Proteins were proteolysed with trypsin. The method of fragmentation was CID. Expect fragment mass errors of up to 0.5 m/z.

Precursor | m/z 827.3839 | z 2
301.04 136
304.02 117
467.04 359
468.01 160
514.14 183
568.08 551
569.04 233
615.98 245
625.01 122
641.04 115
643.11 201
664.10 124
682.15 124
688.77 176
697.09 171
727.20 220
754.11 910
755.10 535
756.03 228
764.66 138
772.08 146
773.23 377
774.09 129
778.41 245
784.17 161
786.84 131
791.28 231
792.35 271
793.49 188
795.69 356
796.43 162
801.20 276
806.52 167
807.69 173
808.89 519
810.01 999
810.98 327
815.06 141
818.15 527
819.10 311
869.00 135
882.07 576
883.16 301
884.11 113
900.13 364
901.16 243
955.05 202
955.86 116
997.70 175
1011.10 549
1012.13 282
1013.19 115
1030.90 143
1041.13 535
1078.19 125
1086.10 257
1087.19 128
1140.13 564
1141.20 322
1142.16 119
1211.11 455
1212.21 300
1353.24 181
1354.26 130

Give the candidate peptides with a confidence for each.
1. LSELAEEQGETYER - confident, 99%

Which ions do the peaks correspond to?
y2: 304.02
y3: 467.04
b5: 514.14
y4: 568.08
y4 iso1: 569.04
b6-H2O: 625.01
b6: 643.11
y5: 697.09
y12²⁺: 727.20
y6: 754.11
y6 iso1: 755.10
b7: 772.08
p-H2O²⁺: 818.15
y7: 882.07
y7 iso1: 883.16
b8: 900.13
b8 iso1: 901.16
y8: 1011.10
y8 iso1: 1012.13
b10: 1086.10
b10 iso1: 1087.19
y9: 1140.13
y9 iso1: 1141.20
y10: 1211.11
y10 iso1: 1212.21

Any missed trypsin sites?
Count: 0.